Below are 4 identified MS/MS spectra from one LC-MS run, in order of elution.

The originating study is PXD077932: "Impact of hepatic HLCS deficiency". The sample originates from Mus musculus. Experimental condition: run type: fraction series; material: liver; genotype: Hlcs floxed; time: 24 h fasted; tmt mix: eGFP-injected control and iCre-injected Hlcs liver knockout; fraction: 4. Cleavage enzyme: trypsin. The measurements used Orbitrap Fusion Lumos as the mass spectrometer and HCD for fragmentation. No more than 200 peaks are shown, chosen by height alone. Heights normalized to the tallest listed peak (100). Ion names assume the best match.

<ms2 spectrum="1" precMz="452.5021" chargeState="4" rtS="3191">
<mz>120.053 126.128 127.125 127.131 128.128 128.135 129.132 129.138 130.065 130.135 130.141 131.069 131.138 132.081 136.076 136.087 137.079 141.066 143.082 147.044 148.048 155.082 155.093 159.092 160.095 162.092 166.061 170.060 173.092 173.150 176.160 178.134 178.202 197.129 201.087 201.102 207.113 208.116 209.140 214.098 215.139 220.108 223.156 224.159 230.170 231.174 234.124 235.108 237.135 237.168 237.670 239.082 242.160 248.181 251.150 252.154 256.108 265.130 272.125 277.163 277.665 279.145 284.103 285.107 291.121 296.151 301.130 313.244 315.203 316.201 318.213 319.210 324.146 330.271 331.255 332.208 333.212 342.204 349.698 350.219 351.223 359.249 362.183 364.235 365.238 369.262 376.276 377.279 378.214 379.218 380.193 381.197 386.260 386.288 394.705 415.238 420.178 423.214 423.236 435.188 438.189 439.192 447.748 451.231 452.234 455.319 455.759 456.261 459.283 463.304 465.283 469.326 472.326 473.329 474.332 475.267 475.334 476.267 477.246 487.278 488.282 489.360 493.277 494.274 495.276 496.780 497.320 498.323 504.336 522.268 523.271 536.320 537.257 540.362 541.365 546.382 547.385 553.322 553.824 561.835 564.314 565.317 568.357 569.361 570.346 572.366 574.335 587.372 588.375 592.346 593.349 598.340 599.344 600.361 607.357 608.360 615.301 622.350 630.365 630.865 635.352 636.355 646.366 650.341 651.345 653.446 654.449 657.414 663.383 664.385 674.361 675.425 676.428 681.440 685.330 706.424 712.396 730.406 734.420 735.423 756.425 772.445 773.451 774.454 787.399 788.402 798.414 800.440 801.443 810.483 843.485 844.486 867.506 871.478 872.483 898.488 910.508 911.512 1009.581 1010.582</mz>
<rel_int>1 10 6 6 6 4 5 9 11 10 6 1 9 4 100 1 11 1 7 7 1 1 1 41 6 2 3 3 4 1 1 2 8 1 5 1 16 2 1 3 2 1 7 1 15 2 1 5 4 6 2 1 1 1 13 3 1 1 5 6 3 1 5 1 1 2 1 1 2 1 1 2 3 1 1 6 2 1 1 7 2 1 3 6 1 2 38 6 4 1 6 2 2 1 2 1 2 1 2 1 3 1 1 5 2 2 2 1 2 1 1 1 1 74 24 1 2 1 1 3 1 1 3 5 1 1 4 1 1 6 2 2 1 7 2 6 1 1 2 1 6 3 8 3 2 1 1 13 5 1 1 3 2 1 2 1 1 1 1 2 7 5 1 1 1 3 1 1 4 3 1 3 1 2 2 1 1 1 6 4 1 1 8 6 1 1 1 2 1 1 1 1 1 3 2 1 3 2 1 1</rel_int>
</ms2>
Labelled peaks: {"126.128": "reporter", "127.125": "reporter", "127.131": "reporter", "128.128": "reporter", "128.135": "reporter", "129.132": "reporter", "129.138": "reporter", "130.135": "reporter", "130.141": "reporter", "131.138": "reporter", "136.076": "immonium Y", "137.079": "immonium Y M+1", "143.082": "int(AA)", "159.092": "immonium W", "160.095": "immonium W M+1", "173.092": "int(AE-CO)", "201.087": "int(AE)", "207.113": "a2+", "208.116": "a2+ M+1", "209.140": "int(VH-CO)", "223.156": "int(LH-CO)", "224.159": "int(LH-CO) M+1", "230.170": "cleaved tag", "231.174": "cleaved tag M+1", "235.108": "b2+", "237.135": "int(VH)", "237.168": "y2++", "237.670": "y2++ M+1", "251.150": "int(LH)", "252.154": "int(LH) M+1", "272.125": "int(AAE)", "296.151": "int(HW-CO)", "301.130": "int(WN)", "324.146": "int(HW)", "350.219": "int(HLV)", "351.223": "int(HLV) M+1", "359.249": "y1-NH3+", "362.183": "int(ELH-H2O)", "364.235": "int(LHL)", "365.238": "int(LHL) M+1", "376.276": "y1+", "377.279": "y1+ M+1", "380.193": "int(ELH)", "381.197": "int(ELH) M+1", "423.214": "int(VHW)", "435.188": "b4+", "438.189": "int(HWN)", "439.192": "int(HWN) M+1", "451.231": "int(AELH)", "452.234": "int(AELH) M+1", "455.319": "y2-H2O+", "455.759": "y5++", "456.261": "y5++ M+1", "463.304": "int(LHLV)", "473.329": "y2+", "474.332": "y2+ M+1", "475.334": "y2+ M+2", "487.278": "int(HLVH)", "488.282": "int(HLVH) M+1", "493.277": "int(ELHL)", "496.780": "y6-NH3++", "537.257": "int(VHWN)", "553.322": "y7-NH3++", "561.835": "y7++", "569.361": "y3-H2O+", "570.346": "y3-NH3+", "587.372": "y3+", "588.375": "y3+ M+1", "630.365": "y8++", "630.865": "y8++ M+1", "685.330": "b6+", "756.425": "y4-NH3+", "773.451": "y4+", "774.454": "y4+ M+1", "798.414": "b7+", "910.508": "y5+", "911.512": "y5+ M+1", "1009.581": "y6+", "1010.582": "y6+ M+1"}
Candidate sequences:
- YAAELHLVHWNPK(+229.16) [99%]
Taxon: Mus musculus

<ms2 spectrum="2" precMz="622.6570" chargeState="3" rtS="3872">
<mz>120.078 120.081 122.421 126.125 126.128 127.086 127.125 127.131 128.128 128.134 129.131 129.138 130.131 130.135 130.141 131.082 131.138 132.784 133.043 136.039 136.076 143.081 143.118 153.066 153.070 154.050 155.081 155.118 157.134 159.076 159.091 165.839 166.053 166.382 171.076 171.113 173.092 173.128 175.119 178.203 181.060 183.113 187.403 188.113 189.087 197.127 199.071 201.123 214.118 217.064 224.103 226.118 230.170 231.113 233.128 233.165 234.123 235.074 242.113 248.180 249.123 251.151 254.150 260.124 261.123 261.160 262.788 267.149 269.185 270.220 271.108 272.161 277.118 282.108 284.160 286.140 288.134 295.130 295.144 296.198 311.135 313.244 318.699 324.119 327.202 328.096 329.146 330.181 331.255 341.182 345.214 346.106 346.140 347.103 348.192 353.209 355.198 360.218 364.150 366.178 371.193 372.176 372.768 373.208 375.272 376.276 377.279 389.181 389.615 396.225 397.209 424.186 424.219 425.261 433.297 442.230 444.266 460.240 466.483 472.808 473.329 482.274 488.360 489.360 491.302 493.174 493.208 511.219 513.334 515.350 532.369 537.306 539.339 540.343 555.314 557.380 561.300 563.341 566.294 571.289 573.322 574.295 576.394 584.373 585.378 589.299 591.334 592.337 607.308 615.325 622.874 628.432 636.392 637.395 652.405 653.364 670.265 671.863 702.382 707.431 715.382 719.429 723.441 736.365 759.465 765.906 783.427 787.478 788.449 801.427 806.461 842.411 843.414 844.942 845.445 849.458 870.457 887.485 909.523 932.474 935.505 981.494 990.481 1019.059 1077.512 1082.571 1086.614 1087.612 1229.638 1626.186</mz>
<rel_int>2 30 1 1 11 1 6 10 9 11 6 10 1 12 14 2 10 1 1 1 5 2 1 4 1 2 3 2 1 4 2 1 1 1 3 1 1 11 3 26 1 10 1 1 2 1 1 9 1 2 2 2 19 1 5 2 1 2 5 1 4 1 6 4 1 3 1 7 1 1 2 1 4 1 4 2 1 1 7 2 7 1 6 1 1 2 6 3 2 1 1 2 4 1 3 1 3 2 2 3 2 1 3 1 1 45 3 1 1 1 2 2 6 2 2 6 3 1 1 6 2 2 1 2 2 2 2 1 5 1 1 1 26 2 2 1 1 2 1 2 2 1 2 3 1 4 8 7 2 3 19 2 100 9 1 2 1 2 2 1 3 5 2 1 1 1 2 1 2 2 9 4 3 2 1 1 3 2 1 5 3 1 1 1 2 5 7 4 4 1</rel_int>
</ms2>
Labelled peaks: {"120.081": "immonium F", "126.125": "reporter", "126.128": "reporter", "127.125": "reporter", "127.131": "reporter", "128.128": "reporter", "128.134": "reporter", "129.131": "reporter", "129.138": "reporter", "130.131": "reporter", "130.135": "reporter", "130.141": "reporter", "131.082": "int(SA-CO)", "131.138": "reporter", "136.076": "immonium Y", "155.081": "int(AT-H2O)", "159.076": "int(SA)", "171.076": "int(TS-H2O)", "173.092": "int(AT)", "173.128": "a2+", "183.113": "b2-H2O+", "189.087": "int(TS)", "201.123": "b2+", "217.064": "int(SM(+15.99)-H2O)", "230.170": "cleaved tag", "233.128": "int(PY-CO)", "233.165": "int(IF-CO)", "235.074": "int(SM(+15.99))", "242.113": "int(SAT-H2O)", "249.123": "int(FE-CO)", "254.150": "b3-H2O+", "260.124": "int(SAT)", "261.123": "int(PY)", "261.160": "int(IF)", "267.149": "int(FF-CO)", "272.161": "b3+", "277.118": "int(FE)", "295.144": "int(FF)", "318.699": "y3++", "330.181": "int(SIF-H2O)", "345.214": "a4+", "346.140": "int(FES-H2O)", "348.192": "int(SIF)", "355.198": "b4-H2O+", "364.150": "int(FES)", "373.208": "b4+", "376.276": "y1+", "377.279": "y1+ M+1", "424.186": "int(FFE)", "442.230": "b5-H2O+", "460.240": "b5+", "511.219": "int(FFES)", "539.339": "y2+", "540.343": "y2+ M+1", "555.314": "b6-H2O+", "573.322": "b6+", "636.392": "y3+", "637.395": "y3+ M+1", "702.382": "b7-H2O+", "719.429": "y4-CH4SO+", "783.427": "y4+", "806.461": "y5-CH4SO+", "849.458": "b8-H2O+", "870.457": "y5+", "935.505": "y6-CH4SO+", "981.494": "y6-H2O+", "1082.571": "y7-CH4SO+", "1229.638": "y8-CH4SO+"}
Candidate sequences:
- ISATSIFFESM(+15.99)PYK(+229.16) [99%]

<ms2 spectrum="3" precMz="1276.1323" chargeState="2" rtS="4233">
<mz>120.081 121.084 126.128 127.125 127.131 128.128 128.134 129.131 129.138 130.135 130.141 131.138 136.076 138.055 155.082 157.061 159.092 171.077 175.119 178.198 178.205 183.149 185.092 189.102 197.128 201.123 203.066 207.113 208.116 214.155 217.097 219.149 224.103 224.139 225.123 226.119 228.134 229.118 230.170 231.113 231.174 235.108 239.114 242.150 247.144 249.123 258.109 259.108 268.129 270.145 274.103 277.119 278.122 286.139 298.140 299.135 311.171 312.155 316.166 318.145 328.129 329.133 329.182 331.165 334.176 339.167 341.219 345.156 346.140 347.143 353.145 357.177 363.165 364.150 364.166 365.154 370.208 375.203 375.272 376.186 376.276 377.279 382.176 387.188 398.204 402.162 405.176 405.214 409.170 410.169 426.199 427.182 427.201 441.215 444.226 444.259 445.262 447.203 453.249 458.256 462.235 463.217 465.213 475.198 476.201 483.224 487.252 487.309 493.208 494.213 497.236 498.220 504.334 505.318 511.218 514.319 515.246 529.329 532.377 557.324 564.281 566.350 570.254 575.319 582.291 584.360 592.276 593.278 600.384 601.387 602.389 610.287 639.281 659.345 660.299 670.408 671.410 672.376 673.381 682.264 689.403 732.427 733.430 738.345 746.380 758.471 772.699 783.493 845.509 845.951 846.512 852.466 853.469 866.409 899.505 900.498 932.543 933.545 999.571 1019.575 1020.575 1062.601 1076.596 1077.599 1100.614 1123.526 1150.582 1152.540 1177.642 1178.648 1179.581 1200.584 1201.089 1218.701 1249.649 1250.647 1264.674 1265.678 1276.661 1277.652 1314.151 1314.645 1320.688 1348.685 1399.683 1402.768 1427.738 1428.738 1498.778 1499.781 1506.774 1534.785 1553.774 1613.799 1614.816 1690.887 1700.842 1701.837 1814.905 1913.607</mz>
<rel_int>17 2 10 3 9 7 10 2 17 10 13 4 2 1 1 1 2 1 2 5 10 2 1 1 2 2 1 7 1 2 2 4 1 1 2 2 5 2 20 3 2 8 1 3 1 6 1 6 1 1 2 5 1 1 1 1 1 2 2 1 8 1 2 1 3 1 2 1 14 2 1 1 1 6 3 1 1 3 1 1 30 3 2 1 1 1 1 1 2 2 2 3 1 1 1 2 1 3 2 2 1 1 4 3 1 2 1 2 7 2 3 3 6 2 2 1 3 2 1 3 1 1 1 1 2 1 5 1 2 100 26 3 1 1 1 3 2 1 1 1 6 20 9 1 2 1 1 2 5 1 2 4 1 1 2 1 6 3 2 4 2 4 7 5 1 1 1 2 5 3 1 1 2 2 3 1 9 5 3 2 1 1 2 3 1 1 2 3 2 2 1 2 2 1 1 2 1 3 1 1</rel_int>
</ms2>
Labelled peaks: {"120.081": "immonium F", "121.084": "immonium F M+1", "126.128": "reporter", "127.125": "reporter", "127.131": "reporter", "128.128": "reporter", "128.134": "reporter", "129.131": "reporter", "129.138": "reporter", "130.135": "reporter", "130.141": "reporter", "131.138": "reporter", "136.076": "immonium Y", "201.123": "int(LS)", "203.066": "int(SD)", "207.113": "int(FS-CO)", "208.116": "int(FS-CO) M+1", "214.155": "int(QL-CO)", "217.097": "int(FS-H2O)", "219.149": "int(FV-CO)", "226.119": "int(PQ)", "228.134": "int(VQ)", "230.170": "cleaved tag", "231.174": "cleaved tag M+1", "235.108": "int(FS)", "242.150": "int(QL)", "247.144": "int(FV)", "249.123": "a2+", "259.108": "b2-H2O+", "274.103": "int(SDA)", "277.119": "b2+", "278.122": "b2+ M+1", "311.171": "int(QLS-H2O)", "316.166": "int(SFV-H2O)", "329.182": "int(QLS)", "334.176": "int(SFV)", "341.219": "int(VQL)", "346.140": "b3-H2O+", "347.143": "b3-H2O+ M+1", "364.150": "b3+", "364.166": "int(FSF-H2O)", "365.154": "b3+ M+1", "375.203": "int(FVQ)", "376.276": "y1+", "377.279": "y1+ M+1", "382.176": "int(FSF)", "387.188": "int(LSDA)", "409.170": "int(YSTG)", "462.235": "int(SFVQ)", "483.224": "a4+", "487.309": "y2-NH3+", "493.208": "b4-H2O+", "494.213": "b4-H2O+ M+1", "504.334": "y2+", "511.218": "b4+", "582.291": "a5+", "584.360": "y3-NH3+", "592.276": "b5-H2O+", "593.278": "b5-H2O+ M+1", "601.387": "y3+", "602.389": "y3+ M+1", "610.287": "b5+", "732.427": "y4+", "733.430": "y4+ M+1", "738.345": "b6+", "845.509": "y5+", "846.512": "y5+ M+1", "932.543": "y6+", "933.545": "y6+ M+1", "1019.575": "y7+", "1020.575": "y7+ M+1", "1076.596": "y8+", "1077.599": "y8+ M+1", "1177.642": "y9+", "1178.648": "y9+ M+1", "1264.674": "y10+", "1265.678": "y10+ M+1", "1427.738": "y11+", "1428.738": "y11+ M+1", "1498.778": "y12+", "1499.781": "y12+ M+1", "1613.799": "y13+", "1614.816": "y13+ M+1", "1700.842": "y14+"}
Candidate sequences:
- EFSFVQLSDAYSTGSSLMPQK(+229.16) [99%]
Taxon: Mus musculus

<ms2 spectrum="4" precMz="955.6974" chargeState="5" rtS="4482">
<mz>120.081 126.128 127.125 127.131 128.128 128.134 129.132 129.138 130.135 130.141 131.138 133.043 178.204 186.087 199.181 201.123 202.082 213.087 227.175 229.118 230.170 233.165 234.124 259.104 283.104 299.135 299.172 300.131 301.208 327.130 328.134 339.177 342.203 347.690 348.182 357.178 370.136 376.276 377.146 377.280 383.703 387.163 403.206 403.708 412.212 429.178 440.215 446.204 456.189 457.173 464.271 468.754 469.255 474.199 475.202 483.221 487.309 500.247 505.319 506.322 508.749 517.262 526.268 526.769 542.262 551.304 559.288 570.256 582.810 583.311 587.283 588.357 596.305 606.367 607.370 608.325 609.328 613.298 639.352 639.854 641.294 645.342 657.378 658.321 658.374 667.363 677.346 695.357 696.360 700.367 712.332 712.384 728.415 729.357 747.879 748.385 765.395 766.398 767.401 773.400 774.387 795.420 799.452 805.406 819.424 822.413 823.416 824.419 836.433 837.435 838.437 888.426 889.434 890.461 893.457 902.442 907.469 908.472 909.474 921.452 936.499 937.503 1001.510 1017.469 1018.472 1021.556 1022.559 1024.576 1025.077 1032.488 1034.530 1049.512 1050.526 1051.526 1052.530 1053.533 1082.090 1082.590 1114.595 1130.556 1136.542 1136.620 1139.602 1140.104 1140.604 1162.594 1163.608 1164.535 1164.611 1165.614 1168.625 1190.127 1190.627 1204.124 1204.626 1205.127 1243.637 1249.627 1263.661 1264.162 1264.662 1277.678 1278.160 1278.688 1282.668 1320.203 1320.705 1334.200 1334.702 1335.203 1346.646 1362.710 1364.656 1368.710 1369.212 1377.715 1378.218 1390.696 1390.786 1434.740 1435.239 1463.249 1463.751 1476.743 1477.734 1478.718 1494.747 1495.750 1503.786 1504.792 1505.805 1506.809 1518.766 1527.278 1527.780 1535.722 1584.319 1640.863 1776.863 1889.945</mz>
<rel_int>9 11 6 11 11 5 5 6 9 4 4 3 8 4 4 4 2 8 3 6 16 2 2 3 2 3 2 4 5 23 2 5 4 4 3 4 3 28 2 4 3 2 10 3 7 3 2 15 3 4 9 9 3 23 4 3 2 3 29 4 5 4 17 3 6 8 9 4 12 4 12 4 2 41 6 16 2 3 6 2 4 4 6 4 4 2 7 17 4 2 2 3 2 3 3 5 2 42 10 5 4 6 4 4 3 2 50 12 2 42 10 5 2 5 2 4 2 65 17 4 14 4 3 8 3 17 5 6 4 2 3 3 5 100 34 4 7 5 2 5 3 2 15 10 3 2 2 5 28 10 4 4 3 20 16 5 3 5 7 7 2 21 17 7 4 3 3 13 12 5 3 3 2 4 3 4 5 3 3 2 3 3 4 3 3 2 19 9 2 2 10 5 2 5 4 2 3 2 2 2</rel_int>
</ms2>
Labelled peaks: {"120.081": "immonium F", "126.128": "reporter", "127.125": "reporter", "127.131": "reporter", "128.128": "reporter", "128.134": "reporter", "129.132": "reporter", "129.138": "reporter", "130.135": "reporter", "130.141": "reporter", "131.138": "reporter", "133.043": "immonium C(cam)", "186.087": "int(QG)", "199.181": "int(IL-CO)", "201.123": "int(LS)", "202.082": "int(SN)", "213.087": "int(PD)", "227.175": "int(IL)", "229.118": "int(ID)", "230.170": "cleaved tag", "259.104": "int(SNG)", "299.172": "int(GQL)", "300.131": "int(NGQ)", "301.208": "b1+", "327.130": "int(PDN)", "328.134": "int(PDN) M+1", "342.203": "int(IDI)", "357.178": "int(QID)", "376.276": "y1+", "377.146": "int(DNF)", "377.280": "y1+ M+1", "383.703": "y4++", "387.163": "int(SNGQ)", "440.215": "int(LPDN)", "464.271": "b2+", "474.199": "int(PDNF)", "475.202": "int(PDNF) M+1", "487.309": "y2-H2O+", "505.319": "y2+", "506.322": "y2+ M+1", "551.304": "b3+", "587.283": "int(PDNFI)", "588.357": "y3-H2O+", "606.367": "y3+", "607.370": "y3+ M+1", "608.325": "b4+", "609.328": "b4+ M+1", "645.342": "int(GK(+229.16)DD)", "658.321": "int(PDNFIA)", "658.374": "int(DQGK(+229.16))", "667.363": "a5+", "677.346": "b5-H2O+", "695.357": "b5+", "696.360": "b5+ M+1", "747.879": "y11++", "748.385": "y4-H2O+", "766.398": "y4+", "767.401": "y4+ M+1", "795.420": "y12-H2O++", "805.406": "b6-H2O+", "819.424": "y5-H2O+", "823.416": "b6+", "824.419": "b6+ M+1", "837.435": "y5+", "838.437": "y5+ M+1", "890.461": "y6-H2O+", "908.472": "y6+", "909.474": "y6+ M+1", "936.499": "b7+", "937.503": "b7+ M+1", "1001.510": "y16-H2O++", "1021.556": "y7+", "1022.559": "y7+ M+1", "1024.576": "b15++", "1025.077": "b15++ M+1", "1051.526": "b8+", "1052.530": "b8+ M+1", "1053.533": "b8+ M+2", "1082.090": "b16++", "1082.590": "b16++ M+1", "1136.620": "a9+", "1139.602": "b17++", "1140.104": "b17++ M+1", "1140.604": "b17++ M+2", "1164.611": "b9+", "1165.614": "b9+ M+1", "1168.625": "y8+", "1204.124": "b18++", "1204.626": "b18++ M+1", "1205.127": "b18++ M+2", "1282.668": "y9+", "1334.200": "b20++", "1334.702": "b20++ M+1", "1335.203": "b20++ M+2", "1368.710": "b21-H2O++", "1369.212": "b21-H2O++ M+1", "1377.715": "b21++", "1378.218": "b21++ M+1", "1390.786": "b11+", "1434.740": "b22++", "1435.239": "b22++ M+1", "1463.249": "b23++", "1463.751": "b23++ M+1", "1476.743": "y11-H2O+", "1477.734": "y11-NH3+", "1494.747": "y11+", "1495.750": "y11+ M+1", "1505.805": "b12+", "1506.809": "b12+ M+1", "1518.766": "b24-NH3++", "1527.278": "b24++", "1527.780": "b24++ M+1"}
Candidate sequences:
- (+229.16)-AYSGSQIDILIDQGK(+229.16)DDEFLSNGQLLPDNFIAAC(+57.02)TEK(+229.16) with an M+1 precursor [99%]
Taxon: Mus musculus